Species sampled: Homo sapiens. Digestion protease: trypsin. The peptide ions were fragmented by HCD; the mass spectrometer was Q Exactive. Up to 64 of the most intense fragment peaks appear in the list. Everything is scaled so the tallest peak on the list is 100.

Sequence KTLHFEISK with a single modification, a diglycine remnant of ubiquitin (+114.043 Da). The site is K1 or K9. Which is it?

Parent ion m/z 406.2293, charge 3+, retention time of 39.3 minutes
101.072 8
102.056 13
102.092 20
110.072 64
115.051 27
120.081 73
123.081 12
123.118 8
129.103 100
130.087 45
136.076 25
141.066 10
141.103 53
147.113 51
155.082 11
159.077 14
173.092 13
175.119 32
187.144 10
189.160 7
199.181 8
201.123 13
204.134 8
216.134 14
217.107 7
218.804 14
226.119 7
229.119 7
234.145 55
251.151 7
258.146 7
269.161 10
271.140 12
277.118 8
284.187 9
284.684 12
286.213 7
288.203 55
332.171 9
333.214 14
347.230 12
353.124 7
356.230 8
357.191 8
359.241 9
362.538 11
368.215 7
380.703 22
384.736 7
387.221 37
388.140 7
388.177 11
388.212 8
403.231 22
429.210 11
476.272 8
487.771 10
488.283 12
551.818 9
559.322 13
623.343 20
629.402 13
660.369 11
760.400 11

Modification at K1 explains y1 at 147.113, y2 at 234.145 and y6++ at 380.703; modification at K9 does not. It sits on K1: K[GG]TLHFEISK.

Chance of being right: 0.99
Identified fragments: immonium E = 102.056; immonium H = 110.072; immonium F = 120.081; y1-H2O = 129.103; y1-NH3 = 130.087; y1 = 147.113; y2-H2O = 216.134; y2 = 234.145; y3 = 347.230; y6++ = 380.703; y4 = 476.272; y8++ = 487.771; y5 = 623.343; y6 = 760.400